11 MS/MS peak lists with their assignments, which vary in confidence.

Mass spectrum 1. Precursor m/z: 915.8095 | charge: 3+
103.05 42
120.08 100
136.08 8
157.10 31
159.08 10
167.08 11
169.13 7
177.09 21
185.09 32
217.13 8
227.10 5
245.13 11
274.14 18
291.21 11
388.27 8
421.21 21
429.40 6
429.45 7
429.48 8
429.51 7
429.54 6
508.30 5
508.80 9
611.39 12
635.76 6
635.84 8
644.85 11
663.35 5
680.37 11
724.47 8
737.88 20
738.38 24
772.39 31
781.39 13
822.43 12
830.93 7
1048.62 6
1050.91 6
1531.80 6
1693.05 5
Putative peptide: (+144.10)-K(+144.10)GHIYQGSEADSVFSGFLIFPSA, confident
Modifications: an iTRAQ 4-plex tag on the N-terminus and an iTRAQ 4-plex tag on K1; Share of listed intensity explained: 74%; Taxon: Homo sapiens; Observed mass: 2744.407 Da
Labelled peaks: immonium F (120.08) | immonium Y (136.08) | int PS-CO (157.10) | y2-H2O (159.08) | int PS-H2O (167.08) | y2 (177.09) | int PS (185.09) | int FP-CO (217.13) | int FP (245.13) | y3 (274.14) | y4 (421.21) | b6^2 (508.30) | b3 (611.39) | b9-H2O^2 (635.84) | b9^2 (644.85) | b10^2 (680.37) | b4 (724.47) | b11^2 (737.88) | b11^2 isotope (738.38) | b12-H2O^2 (772.39) | b12^2 (781.39) | b13-NH3^2 (822.43) | b13^2 (830.93)

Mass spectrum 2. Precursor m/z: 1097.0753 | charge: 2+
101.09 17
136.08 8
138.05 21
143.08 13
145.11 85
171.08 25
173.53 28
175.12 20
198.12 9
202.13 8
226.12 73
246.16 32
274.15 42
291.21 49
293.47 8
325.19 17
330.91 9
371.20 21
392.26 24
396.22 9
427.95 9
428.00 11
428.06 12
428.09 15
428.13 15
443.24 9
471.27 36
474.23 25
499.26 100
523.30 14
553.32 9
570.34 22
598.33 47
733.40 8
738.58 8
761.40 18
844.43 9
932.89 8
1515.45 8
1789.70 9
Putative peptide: (+144.10)-EPQVYTLPPSREEMTK(+144.10), confident
Modifications: an iTRAQ 4-plex tag on the N-terminus and an iTRAQ 4-plex tag on K16; Share of listed intensity explained: 68%; Observed mass: 2192.136 Da
Labelled peaks: immonium Y (136.08) | tag ion (145.11) | int PQ-CO (198.12) | int PQ (226.12) | a1 (246.16) | b1 (274.15) | y1 (291.21) | int PQV (325.19) | b2 (371.20) | y2 (392.26) | a3 (471.27) | b3 (499.26) | y3 (523.30) | a4 (570.34) | b4 (598.33) | a5 (733.40) | b5 (761.40) | b6-H2O (844.43)

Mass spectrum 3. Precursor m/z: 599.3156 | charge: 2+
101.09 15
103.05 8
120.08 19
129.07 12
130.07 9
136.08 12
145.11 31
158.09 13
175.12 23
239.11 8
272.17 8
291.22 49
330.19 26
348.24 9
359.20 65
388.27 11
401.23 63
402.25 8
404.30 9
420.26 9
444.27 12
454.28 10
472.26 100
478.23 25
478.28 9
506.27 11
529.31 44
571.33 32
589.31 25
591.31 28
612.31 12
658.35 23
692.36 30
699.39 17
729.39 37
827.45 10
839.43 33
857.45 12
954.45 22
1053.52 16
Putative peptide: (+144.10)-VDFTLSSER, confident
Modifications: an iTRAQ 4-plex tag on the N-terminus; Share of listed intensity explained: 36%; Observed mass: 1196.617 Da
Labelled peaks: immonium F (120.08) | tag ion (145.11) | y1-NH3 (158.09) | y1 (175.12) | b2 (359.20) | y4 (478.23) | a3 (478.28) | b3 (506.27) | b4-H2O (589.31) | y5 (591.31) | y6 (692.36) | y7 (839.43) | y8 (954.45)

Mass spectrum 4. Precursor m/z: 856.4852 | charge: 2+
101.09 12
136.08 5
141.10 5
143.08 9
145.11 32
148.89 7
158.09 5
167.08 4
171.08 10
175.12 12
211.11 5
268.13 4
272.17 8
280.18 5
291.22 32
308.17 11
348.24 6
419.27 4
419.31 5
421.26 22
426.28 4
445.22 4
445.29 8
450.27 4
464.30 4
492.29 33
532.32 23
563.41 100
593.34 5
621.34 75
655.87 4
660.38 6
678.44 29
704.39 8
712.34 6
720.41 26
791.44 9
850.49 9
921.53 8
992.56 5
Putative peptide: (+144.10)-YLAEVAAGDDK(+144.10)K(+144.10), confident
Modifications: an iTRAQ 4-plex tag on the N-terminus, an iTRAQ 4-plex tag on K11 and an iTRAQ 4-plex tag on K12; Share of listed intensity explained: 73%; Taxon: Homo sapiens; Observed mass: 1710.956 Da
Labelled peaks: immonium Y (136.08) | int AA (143.08) | tag ion (145.11) | a1 (280.18) | y1 (291.22) | b1 (308.17) | b2 (421.26) | a3 (464.30) | b3 (492.29) | y2 (563.41) | a4 (593.34) | b4 (621.34) | y3 (678.44) | b5 (720.41) | b6 (791.44) | y5 (850.49) | y6 (921.53) | y7 (992.56)

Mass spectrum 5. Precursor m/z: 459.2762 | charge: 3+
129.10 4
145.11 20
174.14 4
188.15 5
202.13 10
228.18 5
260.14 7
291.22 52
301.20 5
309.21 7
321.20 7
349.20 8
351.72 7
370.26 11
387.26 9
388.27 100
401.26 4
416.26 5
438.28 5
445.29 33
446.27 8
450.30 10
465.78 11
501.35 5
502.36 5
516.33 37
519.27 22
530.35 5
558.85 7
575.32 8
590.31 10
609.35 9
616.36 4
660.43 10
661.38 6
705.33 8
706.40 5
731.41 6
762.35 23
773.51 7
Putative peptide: (+144.10)-DK(+144.10)IGVELTGR, probable
Modifications: an iTRAQ 4-plex tag on the N-terminus and an iTRAQ 4-plex tag on K2; Share of listed intensity explained: 15%; Taxon: Homo sapiens; Observed mass: 1374.807 Da
Labelled peaks: tag ion (145.11) | b1 (260.14) | b4^2 (351.72) | b5^2 (401.26) | y4 (446.27) | b6^2 (465.78) | y9^2 (558.85) | y5 (575.32) | y7 (731.41)

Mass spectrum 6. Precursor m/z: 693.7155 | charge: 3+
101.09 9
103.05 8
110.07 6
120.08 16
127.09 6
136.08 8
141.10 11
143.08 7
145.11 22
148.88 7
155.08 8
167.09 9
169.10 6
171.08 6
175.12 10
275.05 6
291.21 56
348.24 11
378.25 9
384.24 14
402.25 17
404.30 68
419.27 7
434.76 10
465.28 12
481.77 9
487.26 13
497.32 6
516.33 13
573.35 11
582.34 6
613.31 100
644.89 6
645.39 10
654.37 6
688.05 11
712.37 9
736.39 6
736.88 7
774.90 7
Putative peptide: (+144.10)-VASLEESEGNK(+144.10)QDLK(+144.10), possible
Observed mass: 2078.125 Da
Labelled peaks: tag ion (145.11) | y1 (291.21) | b3-H2O (384.24) | b3 (402.25) | y2 (404.30) | b4-H2O (497.32) | precursor-NH3^3 (688.05)

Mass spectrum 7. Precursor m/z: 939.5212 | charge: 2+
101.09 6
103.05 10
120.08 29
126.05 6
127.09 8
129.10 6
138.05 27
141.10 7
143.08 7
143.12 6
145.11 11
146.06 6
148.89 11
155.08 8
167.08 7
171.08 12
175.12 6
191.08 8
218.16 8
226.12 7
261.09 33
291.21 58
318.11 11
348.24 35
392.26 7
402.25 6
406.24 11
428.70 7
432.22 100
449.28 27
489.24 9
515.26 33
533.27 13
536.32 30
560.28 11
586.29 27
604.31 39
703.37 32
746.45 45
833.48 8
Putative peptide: (+144.10)-TADTAVTGLASPLSTGK(+144.10), confident
Modifications: an iTRAQ 4-plex tag on the N-terminus and an iTRAQ 4-plex tag on K17; Share of listed intensity explained: 63%; Taxon: Homo sapiens; Observed mass: 1877.028 Da
Labelled peaks: tag ion (145.11) | a1 (218.16) | y1 (291.21) | y2 (348.24) | b3 (432.22) | y3 (449.28) | b4-H2O (515.26) | b4 (533.27) | y4 (536.32) | b5-H2O (586.29) | b5 (604.31) | b6 (703.37) | y6 (746.45) | y7 (833.48)

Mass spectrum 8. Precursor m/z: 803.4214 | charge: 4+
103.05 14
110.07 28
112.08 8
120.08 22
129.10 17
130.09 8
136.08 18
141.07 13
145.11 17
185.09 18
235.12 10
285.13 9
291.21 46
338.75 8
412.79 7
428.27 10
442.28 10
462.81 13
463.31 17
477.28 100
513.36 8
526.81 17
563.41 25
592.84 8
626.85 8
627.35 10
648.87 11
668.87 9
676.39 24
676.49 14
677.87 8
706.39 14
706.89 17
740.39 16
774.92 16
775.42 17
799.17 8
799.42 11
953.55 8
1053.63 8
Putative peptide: (+144.10)-LVRPEVDVMC(+57.02)TAFHDNEETFLK(+144.10)K(+144.10), probable
Modifications: an iTRAQ 4-plex tag on the N-terminus, carbamidomethylation on C10, an iTRAQ 4-plex tag on K22 and an iTRAQ 4-plex tag on K23; Share of listed intensity explained: 63%; Taxon: Homo sapiens; Observed mass: 3209.656 Da
Labelled peaks: immonium H (110.07) | immonium F (120.08) | tag ion (145.11) | int FH (285.13) | y1 (291.21) | y3^2 (338.75) | y5^2 (462.81) | b7^2 (477.28) | b3 (513.36) | b8^2 (526.81) | y2 (563.41) | y8^2 (648.87) | y3 (676.49) | y9^2 (706.39) | y9^2 isotope (706.89) | y10^2 (774.92) | y10^2 isotope (775.42) | precursor-NH3^4 (799.17) | precursor-NH3^4 isotope (799.42) | b7 (953.55)

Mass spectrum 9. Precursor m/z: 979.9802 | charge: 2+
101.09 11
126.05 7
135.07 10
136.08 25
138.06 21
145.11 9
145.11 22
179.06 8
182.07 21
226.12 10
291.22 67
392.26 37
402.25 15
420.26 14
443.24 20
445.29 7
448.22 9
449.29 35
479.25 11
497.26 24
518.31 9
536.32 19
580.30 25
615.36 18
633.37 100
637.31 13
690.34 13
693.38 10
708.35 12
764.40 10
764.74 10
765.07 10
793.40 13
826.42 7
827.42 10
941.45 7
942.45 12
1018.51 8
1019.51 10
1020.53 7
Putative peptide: (+144.10)-HSQTIDDPQC(+57.02)PSGTK(+144.10), confident
Modifications: an iTRAQ 4-plex tag on the N-terminus, carbamidomethylation on C10 and an iTRAQ 4-plex tag on K15; Share of listed intensity explained: 58%; Taxon: Homo sapiens; Observed mass: 1957.946 Da
Labelled peaks: int PQ (226.12) | y1 (291.22) | y2 (392.26) | y3 (449.29) | b3-H2O (479.25) | b3 (497.26) | y4-H2O (518.31) | y4 (536.32) | b4-H2O (580.30) | y5-H2O (615.36) | y5 (633.37) | b5-H2O (693.38) | y6 (793.40) | b6 (826.42) | b7 (941.45) | y8 (1018.51) | y8 isotope (1019.51)

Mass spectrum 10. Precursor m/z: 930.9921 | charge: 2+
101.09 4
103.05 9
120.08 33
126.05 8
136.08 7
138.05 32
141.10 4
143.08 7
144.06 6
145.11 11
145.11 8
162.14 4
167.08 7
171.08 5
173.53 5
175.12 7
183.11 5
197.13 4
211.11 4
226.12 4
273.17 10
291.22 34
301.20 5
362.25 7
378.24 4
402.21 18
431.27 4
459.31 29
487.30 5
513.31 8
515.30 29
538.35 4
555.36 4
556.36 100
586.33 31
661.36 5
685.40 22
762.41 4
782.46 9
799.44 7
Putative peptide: (+144.10)-QELAVFC(+57.02)SPEPPAK(+144.10), confident
Modifications: an iTRAQ 4-plex tag on the N-terminus, carbamidomethylation on C7 and an iTRAQ 4-plex tag on K14; Share of listed intensity explained: 64%; Taxon: Homo sapiens; Observed mass: 1859.970 Da
Labelled peaks: immonium F (120.08) | b1 (273.17) | y1 (291.22) | y2 (362.25) | b2 (402.21) | y3 (459.31) | a3 (487.30) | b3 (515.30) | y4-H2O (538.35) | y4 (556.36) | b4 (586.33) | b5 (685.40) | y6 (782.46)

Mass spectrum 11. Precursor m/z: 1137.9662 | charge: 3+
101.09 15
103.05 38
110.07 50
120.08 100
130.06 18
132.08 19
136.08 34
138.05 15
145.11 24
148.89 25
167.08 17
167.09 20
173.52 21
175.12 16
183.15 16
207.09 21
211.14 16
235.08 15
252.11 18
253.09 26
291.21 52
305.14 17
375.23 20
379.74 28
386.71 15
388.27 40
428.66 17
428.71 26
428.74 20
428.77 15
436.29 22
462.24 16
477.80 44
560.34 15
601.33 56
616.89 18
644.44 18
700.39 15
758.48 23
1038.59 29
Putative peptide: (+144.10)-K(+144.10)LNNLTFLYLDHNALESVPLNLPESLR, probable
Modifications: an iTRAQ 4-plex tag on the N-terminus and an iTRAQ 4-plex tag on K1; Share of listed intensity explained: 56%; Taxon: Homo sapiens; Observed mass: 3410.877 Da
Labelled peaks: immonium H (110.07) | immonium F (120.08) | immonium Y (136.08) | tag ion (145.11) | y1 (175.12) | int PL-CO (183.15) | int PL (211.14) | int HN (252.11) | int DH (253.09) | y3 (375.23) | b4^2 (379.74) | b5^2 (436.29) | b6-H2O^2 (477.80) | b7^2 (560.34) | y5 (601.33) | b8^2 (616.89) | b3 (644.44) | b4 (758.48) | y9 (1038.59)

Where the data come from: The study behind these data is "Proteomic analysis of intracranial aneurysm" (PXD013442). The analysed material came from Homo sapiens. Recorded for this sample: material: brain vessel tissue; groups in itraq mix: control and three intracranial aneurysm subgroups (pooled). The enzyme used for digestion was trypsin. Mass spectrometer LTQ Orbitrap, fragmentation HCD.